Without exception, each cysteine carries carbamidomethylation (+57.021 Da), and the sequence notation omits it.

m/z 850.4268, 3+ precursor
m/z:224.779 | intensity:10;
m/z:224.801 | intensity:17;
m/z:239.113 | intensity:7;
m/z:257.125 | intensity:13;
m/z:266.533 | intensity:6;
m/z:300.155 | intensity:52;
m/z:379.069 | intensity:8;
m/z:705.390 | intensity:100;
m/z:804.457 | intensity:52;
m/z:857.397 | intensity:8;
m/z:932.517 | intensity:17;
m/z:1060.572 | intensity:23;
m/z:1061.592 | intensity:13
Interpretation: DAILNVENFNDMIQQVSQTTLR, probability 0.60; alternatively another sequence or form, probability 0.40
Neutral mass: 2548.259 Da
Explained peaks: 705.390 (y6), 300.155 (b3), 804.457 (y7), 1060.572 (y9), 932.517 (y8), 257.125 (int. QQ)

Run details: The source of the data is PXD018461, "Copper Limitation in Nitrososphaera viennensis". The sample material stems from Nitrososphaera viennensis EN76. enzyme=trypsin. Instrument | Q Exactive Plus. Note that fragments of known charge are reported as if singly charged.